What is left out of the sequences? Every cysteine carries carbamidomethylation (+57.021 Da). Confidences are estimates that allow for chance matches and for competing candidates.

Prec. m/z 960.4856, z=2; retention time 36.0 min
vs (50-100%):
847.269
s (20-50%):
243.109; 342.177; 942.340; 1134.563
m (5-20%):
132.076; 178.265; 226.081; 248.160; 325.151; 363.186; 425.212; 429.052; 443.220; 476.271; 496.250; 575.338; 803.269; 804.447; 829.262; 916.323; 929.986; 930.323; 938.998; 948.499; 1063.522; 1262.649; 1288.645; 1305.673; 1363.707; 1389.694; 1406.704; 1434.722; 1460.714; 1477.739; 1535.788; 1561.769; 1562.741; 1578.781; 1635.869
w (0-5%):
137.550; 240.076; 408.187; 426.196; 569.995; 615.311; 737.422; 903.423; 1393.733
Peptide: NQVTATK[Carbamyl]ADGSTQVIDTK (high)
PTMs: carbamylation on K7; Calculated mass: 1918.9596 Da; Bonds covered: 13 of 17; Organism: Mus musculus; Neutral mass: 1918.957 Da; Order not fixed by the main ion series: N1-Q2, G10-S11, T12-Q13, T17-K18
Fragment assignments:
ion	m/z
b_2-NH3	226.081
b_2	243.109
y_2	248.160
b_3-NH3	325.151
b_3	342.177
y_3	363.186
b_4-H2O	425.212
b_4-NH3	426.196
b_4	443.220
y_4	476.271
b_5-H2O	496.250
y_5	575.338
b_6	615.311
y_7	804.447
y_9	948.499
y_10	1063.522
y_11	1134.563
y_12-NH3	1288.645
y_12	1305.673
y_13-NH3	1389.694
y_13	1406.704
y_14-NH3	1460.714
y_14	1477.739
y_15-NH3	1561.769
y_15	1578.781

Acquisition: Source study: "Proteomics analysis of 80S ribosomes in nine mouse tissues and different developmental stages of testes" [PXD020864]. Organism(s): Mus musculus. 80S monosomes isolated; proteins extracted in urea buffer, trypsin digested, desalted on tC18 Sep-Pak; nanoLC (Easy-nLC 1200, PepMap C18 trap and 25 cm analytical column) coupled to Orbitrap Fusion Lumos. Conditions of this sample: material: kidney; time: adult; extract: 80S ribosome (monosome) proteins. Proteolytic enzyme: trypsin. Fragmentation by HCD; spectra measured on Orbitrap Fusion Lumos.